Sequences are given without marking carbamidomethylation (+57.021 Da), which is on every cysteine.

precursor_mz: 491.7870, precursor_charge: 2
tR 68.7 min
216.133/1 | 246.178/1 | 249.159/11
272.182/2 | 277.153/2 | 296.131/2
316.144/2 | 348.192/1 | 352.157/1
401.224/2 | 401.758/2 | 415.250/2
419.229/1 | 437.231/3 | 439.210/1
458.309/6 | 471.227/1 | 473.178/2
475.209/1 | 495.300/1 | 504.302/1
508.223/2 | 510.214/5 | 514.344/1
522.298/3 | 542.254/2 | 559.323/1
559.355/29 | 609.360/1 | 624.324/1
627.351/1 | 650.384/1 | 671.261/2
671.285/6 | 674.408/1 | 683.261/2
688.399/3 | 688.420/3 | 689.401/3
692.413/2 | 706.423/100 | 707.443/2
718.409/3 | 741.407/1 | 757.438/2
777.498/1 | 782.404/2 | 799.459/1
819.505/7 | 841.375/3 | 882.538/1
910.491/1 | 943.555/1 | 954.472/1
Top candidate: YIFTGIIR (0.99)
Elemental formula: C48H75N11O11; Theoretical neutral mass: 981.5648 Da; Bond coverage: 4 of 7; Protein: TonB-linked outer membrane protein, SusC/RagA family (SAMN05444388_101374, A0A1M5GE35); Position in protein: 604-611; Measured neutral mass: 981.559 Da; Order not fixed by the main ion series: G5-R8
Identified fragments:
ion	m/z
a2	249.159
b2	277.153
internal IFTG	419.229
y4	458.309
y5	559.355
y6-H2O	688.420
y6-NH3	689.401
y6	706.423
y7	819.505

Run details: Sampled organism(s): Flavobacterium johnsoniae. Conditions of this sample: medium: CYE medium. Proteins were digested with trypsin. Data acquired on timsTOF Pro.